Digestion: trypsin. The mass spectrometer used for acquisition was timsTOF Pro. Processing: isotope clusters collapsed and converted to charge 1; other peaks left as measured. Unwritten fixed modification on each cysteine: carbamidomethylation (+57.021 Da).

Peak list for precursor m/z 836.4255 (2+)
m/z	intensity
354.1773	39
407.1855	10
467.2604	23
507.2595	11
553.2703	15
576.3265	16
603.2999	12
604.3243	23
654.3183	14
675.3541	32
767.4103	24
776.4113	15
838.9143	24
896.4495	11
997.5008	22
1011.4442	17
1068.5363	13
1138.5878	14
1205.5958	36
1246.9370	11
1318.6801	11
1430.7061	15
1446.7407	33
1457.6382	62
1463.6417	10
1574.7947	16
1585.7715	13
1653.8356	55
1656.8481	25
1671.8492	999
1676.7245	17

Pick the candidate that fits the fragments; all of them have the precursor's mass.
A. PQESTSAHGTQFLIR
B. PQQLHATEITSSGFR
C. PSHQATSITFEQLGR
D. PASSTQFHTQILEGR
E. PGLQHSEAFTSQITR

B
The b and y ions that match come to 2 for A, 16 for B, 1 for C, 1 for D and 1 for E.

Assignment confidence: high
Fragment annotation:
mz,ion
553.2703,y(5)
654.3183,y(6)
767.4103,y(7)
896.4495,y(8)
997.5008,y(9)
1068.5363,y(10)
1205.5958,y(11)
603.2999,y(11)++
1318.6801,y(12)
1446.7407,y(13)
1574.7947,y(14)
354.1773,b(3)
467.2604,b(4)
604.3243,b(5)
675.3541,b(6)
776.4113,b(7)
576.3265,a(5)
1671.8492,p